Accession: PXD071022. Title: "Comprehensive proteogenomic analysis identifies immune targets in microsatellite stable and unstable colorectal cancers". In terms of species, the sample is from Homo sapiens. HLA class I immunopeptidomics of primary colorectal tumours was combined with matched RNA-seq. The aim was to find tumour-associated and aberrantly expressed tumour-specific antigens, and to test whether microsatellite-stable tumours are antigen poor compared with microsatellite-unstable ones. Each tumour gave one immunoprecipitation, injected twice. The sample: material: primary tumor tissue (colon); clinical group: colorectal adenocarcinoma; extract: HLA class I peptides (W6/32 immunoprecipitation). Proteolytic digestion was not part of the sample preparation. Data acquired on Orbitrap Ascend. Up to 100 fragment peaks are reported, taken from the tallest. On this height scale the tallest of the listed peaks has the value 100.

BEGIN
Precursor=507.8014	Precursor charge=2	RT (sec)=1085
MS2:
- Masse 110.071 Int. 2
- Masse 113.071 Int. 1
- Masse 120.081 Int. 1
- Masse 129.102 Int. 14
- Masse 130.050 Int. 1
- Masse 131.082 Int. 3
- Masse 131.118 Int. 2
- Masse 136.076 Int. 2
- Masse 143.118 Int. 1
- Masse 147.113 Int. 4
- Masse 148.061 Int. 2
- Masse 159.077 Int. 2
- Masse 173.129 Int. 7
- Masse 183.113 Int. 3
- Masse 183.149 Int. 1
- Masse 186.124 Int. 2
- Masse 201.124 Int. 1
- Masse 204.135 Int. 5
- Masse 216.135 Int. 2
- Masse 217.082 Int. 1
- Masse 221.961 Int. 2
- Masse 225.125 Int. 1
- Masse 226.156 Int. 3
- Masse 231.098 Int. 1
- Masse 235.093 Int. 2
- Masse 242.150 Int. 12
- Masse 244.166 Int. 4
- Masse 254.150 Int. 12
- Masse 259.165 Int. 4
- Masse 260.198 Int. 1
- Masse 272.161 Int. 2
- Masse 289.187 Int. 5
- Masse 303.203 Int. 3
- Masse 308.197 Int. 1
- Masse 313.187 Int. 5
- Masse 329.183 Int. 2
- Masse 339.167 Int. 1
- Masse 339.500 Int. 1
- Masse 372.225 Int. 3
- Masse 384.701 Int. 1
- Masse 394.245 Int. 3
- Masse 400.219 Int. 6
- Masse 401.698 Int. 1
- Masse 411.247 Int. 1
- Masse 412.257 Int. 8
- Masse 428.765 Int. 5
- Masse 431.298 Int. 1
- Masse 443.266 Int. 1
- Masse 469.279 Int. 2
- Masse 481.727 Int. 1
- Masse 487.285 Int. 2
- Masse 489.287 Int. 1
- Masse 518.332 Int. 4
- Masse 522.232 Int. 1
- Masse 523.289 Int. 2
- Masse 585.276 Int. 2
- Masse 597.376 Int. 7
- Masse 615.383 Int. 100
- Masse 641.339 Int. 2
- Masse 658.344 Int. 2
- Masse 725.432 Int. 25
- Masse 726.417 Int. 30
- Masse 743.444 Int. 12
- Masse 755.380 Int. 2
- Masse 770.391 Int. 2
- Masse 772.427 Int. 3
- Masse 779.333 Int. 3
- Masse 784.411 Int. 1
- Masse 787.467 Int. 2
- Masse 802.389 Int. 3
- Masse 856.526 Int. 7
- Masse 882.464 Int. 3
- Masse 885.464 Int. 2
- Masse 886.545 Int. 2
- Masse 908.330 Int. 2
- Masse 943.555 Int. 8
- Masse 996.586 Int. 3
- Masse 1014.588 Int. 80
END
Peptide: ASIQPSKVGK
Confidence: near certain
Other candidates: none
Calculated mass: 1013.5869 Da; Error: +1.3 ppm; Explained intensity: 65%; Cleavages seen: 9 of 9; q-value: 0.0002; Protein: E3 ubiquitin-protein ligase ZNF598 (ZNF598, Q86UK7); Location: 580-589; Taxon: Homo sapiens; Observed mass: 1013.588 Da; Residues whose order the peaks leave open: none
Identified fragments: y1-H2O = 129.102, a2 = 131.082, y1 = 147.113, b2 = 159.077, int. SI-CO = 173.129, int. SI-H2O = 183.113, y2-H2O = 186.124, int. SI = 201.124, y2 = 204.135, int. SK = 216.135, int. IQ = 242.150, a3 = 244.166, b3-H2O = 254.150, b3 = 272.161, y3 = 303.203, y6++ = 308.197, int. PSK = 313.187, int. SIQ = 329.183, y7++ = 372.225, b4 = 400.219, int. PSKV = 412.257, y8++ = 428.765, y4 = 431.298, int. PSKVG = 469.279, y5 = 518.332, y6-H2O = 597.376, y6 = 615.383, y7-H2O = 725.432, y7-NH3 = 726.417, y7 = 743.444, y8 = 856.526, y9 = 943.555